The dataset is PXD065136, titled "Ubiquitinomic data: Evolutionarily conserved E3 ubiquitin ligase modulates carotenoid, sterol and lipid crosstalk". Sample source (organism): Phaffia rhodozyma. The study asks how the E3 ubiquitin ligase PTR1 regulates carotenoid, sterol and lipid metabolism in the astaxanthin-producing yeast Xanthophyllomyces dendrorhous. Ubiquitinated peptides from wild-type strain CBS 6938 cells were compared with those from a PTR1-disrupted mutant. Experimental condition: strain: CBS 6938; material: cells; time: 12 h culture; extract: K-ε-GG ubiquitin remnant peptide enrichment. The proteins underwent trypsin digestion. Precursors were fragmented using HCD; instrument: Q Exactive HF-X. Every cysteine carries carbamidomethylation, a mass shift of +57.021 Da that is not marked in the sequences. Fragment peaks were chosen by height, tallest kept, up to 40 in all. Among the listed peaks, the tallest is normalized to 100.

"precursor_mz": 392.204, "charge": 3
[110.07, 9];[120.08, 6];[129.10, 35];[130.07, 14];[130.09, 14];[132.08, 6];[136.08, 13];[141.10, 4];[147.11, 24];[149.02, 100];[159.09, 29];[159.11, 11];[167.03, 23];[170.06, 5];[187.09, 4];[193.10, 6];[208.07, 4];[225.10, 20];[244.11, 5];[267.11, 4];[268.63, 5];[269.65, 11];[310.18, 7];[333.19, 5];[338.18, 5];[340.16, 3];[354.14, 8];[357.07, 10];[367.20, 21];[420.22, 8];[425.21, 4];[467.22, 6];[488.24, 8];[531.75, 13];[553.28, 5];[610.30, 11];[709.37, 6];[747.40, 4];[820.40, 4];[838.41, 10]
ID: TKPAGNWSWK
Confidence in the match: 0.90
Calculated monoisotopic mass: 1173.5931 Da | Backbone bonds with an ion: 3 of 9 | From protein: Src homology-3 domain (A0A0F7SKJ0) | Protein positions: 258-267 | Protein's organism: Phaffia rhodozyma
What each peak is:
- 129.10: y1-H2O
- 130.09: y1-NH3
- 147.11: y1
- 159.09: imm(W)
- 310.18: b3-NH3
- 333.19: y2
- 420.22: y3